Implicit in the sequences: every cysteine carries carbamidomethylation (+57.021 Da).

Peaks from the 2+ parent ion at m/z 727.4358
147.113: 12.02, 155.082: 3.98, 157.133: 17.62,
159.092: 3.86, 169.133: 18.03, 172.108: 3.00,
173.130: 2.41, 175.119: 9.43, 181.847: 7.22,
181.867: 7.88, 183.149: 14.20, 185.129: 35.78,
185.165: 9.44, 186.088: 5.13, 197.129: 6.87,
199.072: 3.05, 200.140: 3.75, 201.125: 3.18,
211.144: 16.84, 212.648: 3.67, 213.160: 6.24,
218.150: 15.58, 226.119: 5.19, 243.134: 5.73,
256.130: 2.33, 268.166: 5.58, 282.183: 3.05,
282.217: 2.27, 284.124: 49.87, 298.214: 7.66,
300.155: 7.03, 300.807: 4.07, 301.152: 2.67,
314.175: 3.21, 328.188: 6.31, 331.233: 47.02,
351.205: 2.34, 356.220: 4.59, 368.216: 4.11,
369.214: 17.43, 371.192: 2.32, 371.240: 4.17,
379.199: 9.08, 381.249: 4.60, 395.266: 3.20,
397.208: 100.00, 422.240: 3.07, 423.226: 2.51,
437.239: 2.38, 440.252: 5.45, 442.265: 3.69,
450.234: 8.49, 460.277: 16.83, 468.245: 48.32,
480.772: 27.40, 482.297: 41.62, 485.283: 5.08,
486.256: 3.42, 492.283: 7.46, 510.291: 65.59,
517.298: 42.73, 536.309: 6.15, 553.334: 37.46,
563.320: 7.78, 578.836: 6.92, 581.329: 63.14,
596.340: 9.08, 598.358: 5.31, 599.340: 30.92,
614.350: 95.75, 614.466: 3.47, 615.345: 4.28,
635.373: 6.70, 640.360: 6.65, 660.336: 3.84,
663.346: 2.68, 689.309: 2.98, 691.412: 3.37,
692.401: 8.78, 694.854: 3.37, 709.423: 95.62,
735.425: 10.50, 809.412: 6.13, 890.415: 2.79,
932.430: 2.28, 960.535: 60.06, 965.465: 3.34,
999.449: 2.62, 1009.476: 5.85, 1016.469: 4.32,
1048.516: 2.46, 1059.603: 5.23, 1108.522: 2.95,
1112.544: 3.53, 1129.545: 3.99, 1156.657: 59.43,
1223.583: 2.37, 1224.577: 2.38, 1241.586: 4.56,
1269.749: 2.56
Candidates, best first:
1. ALLPVPQHLNPVR 0.99
Molecular formula: C67H112N20O16
Theoretical neutral mass: 1452.8565 Da
Mass error: +0.4 ppm
Cleavages seen: 8 of 12
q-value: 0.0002
Source protein: 2-hydroxyacyl-CoA lyase 2 (Ilvbl, A6K931)
Position in protein: 477-489
Stretches of unproven order: A1-L2, P6-Q7, H8-L9, P11-V12
Fragment assignments: 157.133 -> a2 | 175.119 -> y1 | 185.129 -> b2 | 298.214 -> b3 | 368.216 -> y6 2+ | 371.240 -> y3 | 395.266 -> b4 | 480.772 -> y8 2+ | 485.283 -> y4 | 578.836 -> y10 2+ | 635.373 -> y11 2+ | 735.425 -> y6 | 960.535 -> y8 | 1059.603 -> y9 | 1156.657 -> y10 | 1269.749 -> y11

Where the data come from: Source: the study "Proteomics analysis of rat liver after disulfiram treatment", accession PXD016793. This sample is of Rattus norvegicus origin. Recorded for this sample: strain: Sprague-Dawley; material: liver; treatment: none (standard diet alone); dose: 0 mg/kg body weight; medium: standard diet; time: 12 weeks. Proteins were subjected to digestion with trypsin. The peptide ions were fragmented by HCD; the mass spectrometer was Q Exactive.